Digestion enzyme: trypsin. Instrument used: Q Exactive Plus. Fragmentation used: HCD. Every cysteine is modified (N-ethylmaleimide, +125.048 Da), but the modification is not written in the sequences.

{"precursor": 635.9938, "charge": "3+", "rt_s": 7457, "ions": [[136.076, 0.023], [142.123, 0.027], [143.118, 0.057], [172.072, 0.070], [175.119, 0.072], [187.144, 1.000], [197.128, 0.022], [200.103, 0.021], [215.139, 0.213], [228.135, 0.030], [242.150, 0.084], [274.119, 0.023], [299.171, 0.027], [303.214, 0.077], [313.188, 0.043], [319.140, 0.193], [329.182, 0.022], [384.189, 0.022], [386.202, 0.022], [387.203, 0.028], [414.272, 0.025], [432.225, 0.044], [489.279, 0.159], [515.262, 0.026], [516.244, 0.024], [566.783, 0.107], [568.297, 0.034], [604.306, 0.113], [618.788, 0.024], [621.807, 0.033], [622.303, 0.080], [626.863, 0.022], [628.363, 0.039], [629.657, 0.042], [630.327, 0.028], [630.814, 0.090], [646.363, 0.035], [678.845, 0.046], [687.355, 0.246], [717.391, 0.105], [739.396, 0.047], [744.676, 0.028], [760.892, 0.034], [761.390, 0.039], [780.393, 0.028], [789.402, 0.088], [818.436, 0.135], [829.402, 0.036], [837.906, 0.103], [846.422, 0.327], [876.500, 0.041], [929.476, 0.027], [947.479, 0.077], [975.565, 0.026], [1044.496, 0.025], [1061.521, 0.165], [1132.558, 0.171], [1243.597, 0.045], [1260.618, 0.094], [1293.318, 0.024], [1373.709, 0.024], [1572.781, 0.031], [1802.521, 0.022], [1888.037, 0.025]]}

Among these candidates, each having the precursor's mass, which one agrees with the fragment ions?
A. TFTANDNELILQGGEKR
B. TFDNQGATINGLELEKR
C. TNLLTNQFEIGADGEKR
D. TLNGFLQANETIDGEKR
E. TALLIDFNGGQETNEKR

Answer: D, TLNGFLQANETIDGEKR.

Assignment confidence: almost certain
Assigned peaks:
int(NG) 172.072
y1 175.119
a2 187.144
b2-H2O 197.128
int(QA) 200.103
b2 215.139
int(LN) 228.135
int(LQ) 242.150
y2 303.214
int(LQA) 313.188
int(NGF) 319.140
b3 329.182
b4 386.202
int(LNGF) 432.225
y4 489.279
b5-H2O 515.262
b5-NH3 516.244
y10^2 566.783
y5 604.306
y11-H2O^2 621.807
y11-NH3^2 622.303
y11^2 630.814
b6 646.363
y12-NH3^2 678.845
y12^2 687.355
y6 717.391
y13^2 760.892
y13^2+i 761.390
y14-H2O^2 780.393
y14^2 789.402
y7 818.436
y15-NH3^2 837.906
y15^2 846.422
y8-H2O 929.476
y8 947.479
y9-NH3 1044.496
y9 1061.521
y10 1132.558
y11-NH3 1243.597
y11 1260.618
y12 1373.709